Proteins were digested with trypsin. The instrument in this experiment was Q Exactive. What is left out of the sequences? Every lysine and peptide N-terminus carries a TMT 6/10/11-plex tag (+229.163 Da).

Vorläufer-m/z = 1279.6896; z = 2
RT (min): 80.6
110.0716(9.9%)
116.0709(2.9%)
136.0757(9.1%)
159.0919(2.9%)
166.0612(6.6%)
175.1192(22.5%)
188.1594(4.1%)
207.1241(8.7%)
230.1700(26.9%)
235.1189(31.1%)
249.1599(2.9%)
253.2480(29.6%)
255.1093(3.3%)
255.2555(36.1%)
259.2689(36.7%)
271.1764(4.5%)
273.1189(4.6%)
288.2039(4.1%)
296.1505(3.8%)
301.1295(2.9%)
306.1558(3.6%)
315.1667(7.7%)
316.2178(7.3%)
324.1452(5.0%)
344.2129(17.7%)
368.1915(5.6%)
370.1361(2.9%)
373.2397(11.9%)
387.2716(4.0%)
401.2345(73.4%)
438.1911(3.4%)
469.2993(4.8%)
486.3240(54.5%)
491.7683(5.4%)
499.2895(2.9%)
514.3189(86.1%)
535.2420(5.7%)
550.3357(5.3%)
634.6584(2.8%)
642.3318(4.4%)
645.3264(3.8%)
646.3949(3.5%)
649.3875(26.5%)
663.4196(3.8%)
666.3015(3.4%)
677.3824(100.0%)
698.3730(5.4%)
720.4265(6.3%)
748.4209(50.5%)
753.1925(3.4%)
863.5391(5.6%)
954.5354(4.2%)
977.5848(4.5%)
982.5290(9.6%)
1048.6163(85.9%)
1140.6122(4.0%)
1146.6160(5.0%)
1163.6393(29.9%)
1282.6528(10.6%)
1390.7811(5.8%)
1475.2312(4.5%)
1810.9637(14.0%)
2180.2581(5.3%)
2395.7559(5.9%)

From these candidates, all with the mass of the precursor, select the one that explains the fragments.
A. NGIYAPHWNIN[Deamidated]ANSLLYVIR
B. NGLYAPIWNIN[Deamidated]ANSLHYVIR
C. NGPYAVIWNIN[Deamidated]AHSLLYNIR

Option A, NGIYAPHWNIN[Deamidated]ANSLLYVIR.

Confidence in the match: confident
Fragment ions: imm H at 110.0716, imm Y at 136.0757, imm W at 159.0919, y1 at 175.1192, int PH-CO at 207.1241, tag ion at 230.1700, int PH at 235.1189, int ANS-H2O at 255.1093, y2-NH3 at 271.1764, int ANS at 273.1189, y2 at 288.2039, int HW-CO at 296.1505, int WN at 301.1295, int APH at 306.1558, int NSL at 315.1667, a1 at 316.2178, int HW at 324.1452, b1 at 344.2129, a2 at 373.2397, y3 at 387.2716, b2 at 401.2345, int HWN at 438.1911, a3 at 486.3240, b3 at 514.3189, int PHWN at 535.2420, y4 at 550.3357, y5-NH3 at 646.3949, a4 at 649.3875, y5 at 663.4196, b4 at 677.3824, b10^2 at 698.3730, a5 at 720.4265, b5 at 748.4209, y7 at 863.5391, a7 at 954.5354, y8 at 977.5848, b7 at 982.5290, y9 at 1048.6163, y10-NH3 at 1146.6160, y10 at 1163.6393, b9 at 1282.6528, y12 at 1390.7811, y15 at 1810.9637